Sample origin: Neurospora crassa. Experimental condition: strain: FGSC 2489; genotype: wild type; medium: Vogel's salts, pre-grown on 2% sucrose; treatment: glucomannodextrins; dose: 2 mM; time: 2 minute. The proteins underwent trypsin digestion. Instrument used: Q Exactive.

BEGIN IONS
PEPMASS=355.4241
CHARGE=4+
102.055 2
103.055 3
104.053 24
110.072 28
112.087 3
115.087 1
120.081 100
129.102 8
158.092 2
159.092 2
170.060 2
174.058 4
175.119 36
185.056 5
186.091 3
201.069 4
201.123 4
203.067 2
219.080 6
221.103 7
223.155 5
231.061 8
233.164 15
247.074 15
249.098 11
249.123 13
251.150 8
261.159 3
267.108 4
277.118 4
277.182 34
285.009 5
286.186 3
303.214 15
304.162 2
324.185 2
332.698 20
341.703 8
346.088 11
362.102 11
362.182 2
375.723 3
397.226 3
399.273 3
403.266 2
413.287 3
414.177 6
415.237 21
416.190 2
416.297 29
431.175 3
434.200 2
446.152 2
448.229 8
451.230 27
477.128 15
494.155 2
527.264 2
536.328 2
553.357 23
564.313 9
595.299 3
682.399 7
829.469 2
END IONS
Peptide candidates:
- MDDDIFEHLKR (prob. 0.99)
Chemical formula: C61H95N17O20S; Precursor error: +0.9 ppm; Share of listed intensity explained: 80%
Marked peaks: y(1) 175.119, y(2) 303.214, y(3) 416.297, y(4) 553.357, y(4)++ 277.182, y(5) 682.399, y(5)++ 341.703, y(6) 829.469, y(6)++ 415.237, b(2) 247.074, b(3) 362.102, b(4) 477.128, y(1)-NH3 158.092, y(2)-NH3 286.186, y(3)-NH3 399.273, y(4)-NH3 536.328, y(5)-H2O++ 332.698, a(2) 219.080, internal DD-CO 203.067, internal HL-CO 223.155, internal DD 231.061, internal IF-CO 233.164, internal EH-H2O 249.098, internal FE-CO 249.123, internal HL 251.150, internal IF 261.159, internal EH 267.108, internal FE 277.118, internal DDD 346.088, internal FEH 414.177, internal IFEH 527.264, immonium E 102.055, immonium M 104.053, immonium H 110.072, immonium R-NH3 112.087, immonium F 120.081